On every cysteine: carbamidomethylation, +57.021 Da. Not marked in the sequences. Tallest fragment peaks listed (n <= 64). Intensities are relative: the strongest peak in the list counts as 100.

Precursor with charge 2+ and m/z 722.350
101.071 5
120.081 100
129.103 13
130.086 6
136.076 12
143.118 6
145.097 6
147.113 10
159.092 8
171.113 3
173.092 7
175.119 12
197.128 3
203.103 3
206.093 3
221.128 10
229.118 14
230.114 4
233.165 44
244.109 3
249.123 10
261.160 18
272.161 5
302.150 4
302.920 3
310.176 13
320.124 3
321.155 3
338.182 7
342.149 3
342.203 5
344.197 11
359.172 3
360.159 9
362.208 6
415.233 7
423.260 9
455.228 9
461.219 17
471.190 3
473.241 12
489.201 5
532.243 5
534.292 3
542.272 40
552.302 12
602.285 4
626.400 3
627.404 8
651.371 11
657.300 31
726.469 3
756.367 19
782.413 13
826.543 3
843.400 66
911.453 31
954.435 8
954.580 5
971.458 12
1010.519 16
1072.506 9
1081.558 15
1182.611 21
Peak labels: 175.119 -> y1 +R | 338.182 -> y2 +Y | 542.272 -> y4 +GF | 657.300 -> y5 +D | 756.367 -> y6 +V | 843.400 -> y7 +S | 971.458 -> y8 +Q | 1072.506 -> y9 +T | 473.241 -> b4 | 321.155 -> y2-NH3 | 954.435 -> y8-NH3 | 455.228 -> b4-H2O | 197.128 -> a2 | 344.197 -> a3 | 221.128 -> FT-CO internal | 230.114 -> TQ internal | 249.123 -> FT internal | 320.124 -> DGF internal | 101.071 -> imm(Q) | 120.081 -> imm(F) | 136.076 -> imm(Y)
Sequences that fit:
1. [-17.0265]-QIFTQSVDGFYR (prob. 99%)
Modifications: cyclisation to pyroglutamate on the N-terminus
Molecular formula: C67H94N16O20
Calculated monoisotopic mass: 1442.6830 Da
Share of listed intensity explained: 50%
Cleavages seen: 8 of 11
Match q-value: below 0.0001
Observed mass: 1442.685 Da
Another precursor seems to contribute: LFTAVEMVELYK, 2+, precursor 721.88. Ions: 147.113 -> y1 | 261.160 -> b2 | 310.176 -> y2 | 362.208 -> b3 | 423.260 -> y3 | 552.302 -> y4 | 651.371 -> y5 | 782.413 -> y6 | 911.453 -> y7 | 1010.519 -> y8 | 1081.558 -> y9 | 1182.611 -> y10

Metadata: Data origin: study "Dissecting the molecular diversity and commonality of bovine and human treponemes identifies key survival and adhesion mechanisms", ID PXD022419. Sample conditions: organism: Treponema phagedenis; material: cell pellet. Proteolysis: trypsin. Run on Q Exactive.